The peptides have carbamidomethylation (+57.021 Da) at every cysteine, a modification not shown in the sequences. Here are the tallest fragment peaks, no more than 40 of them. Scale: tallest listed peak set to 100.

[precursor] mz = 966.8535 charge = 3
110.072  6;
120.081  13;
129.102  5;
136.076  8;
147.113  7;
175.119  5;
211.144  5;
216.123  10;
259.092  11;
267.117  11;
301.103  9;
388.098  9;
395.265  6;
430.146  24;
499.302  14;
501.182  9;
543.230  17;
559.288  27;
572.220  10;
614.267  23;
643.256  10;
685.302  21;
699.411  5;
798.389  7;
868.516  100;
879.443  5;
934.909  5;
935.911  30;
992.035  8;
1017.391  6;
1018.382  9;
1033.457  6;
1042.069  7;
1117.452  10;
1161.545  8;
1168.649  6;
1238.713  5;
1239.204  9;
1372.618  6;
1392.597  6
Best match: MYQPLLAVGTSNGSVLVYHLTSGLLHK, probability 60%
Precursor neutral mass: 2897.539 Da
Explained peaks:
110.072  6 = immonium H;
120.081  13 = ?;
129.102  5 = y1-H2O;
136.076  8 = immonium Y;
147.113  7 = y1;
175.119  5 = ?;
211.144  5 = ?;
216.123  10 = ?;
259.092  11 = ?;
267.117  11 = a2;
301.103  9 = ?;
388.098  9 = ?;
395.265  6 = int(PLLA);
430.146  24 = ?;
499.302  14 = ?;
501.182  9 = ?;
543.230  17 = ?;
559.288  27 = ?;
572.220  10 = ?;
614.267  23 = ?;
643.256  10 = ?;
685.302  21 = ?;
699.411  5 = ?;
798.389  7 = ?;
868.516  100 = y8;
879.443  5 = ?;
934.909  5 = ?;
935.911  30 = ?;
992.035  8 = y19++;
1017.391  6 = ?;
1018.382  9 = ?;
1033.457  6 = ?;
1042.069  7 = ?;
1117.452  10 = ?;
1161.545  8 = ?;
1168.649  6 = y10;
1238.713  5 = y24++;
1239.204  9 = ?;
1372.618  6 = ?;
1392.597  6 = ?

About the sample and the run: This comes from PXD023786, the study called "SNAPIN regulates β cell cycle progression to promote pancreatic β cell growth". Biological source: Mus musculus. Experimental condition: strain: Min6; material: pancreatic beta cell line cells; treatment: anti-Flag pull-down; extract: Flag immunoprecipitation eluate. Cleavage enzyme: trypsin. The fragmentation method was HCD, and the measurements were made on Orbitrap Fusion Lumos.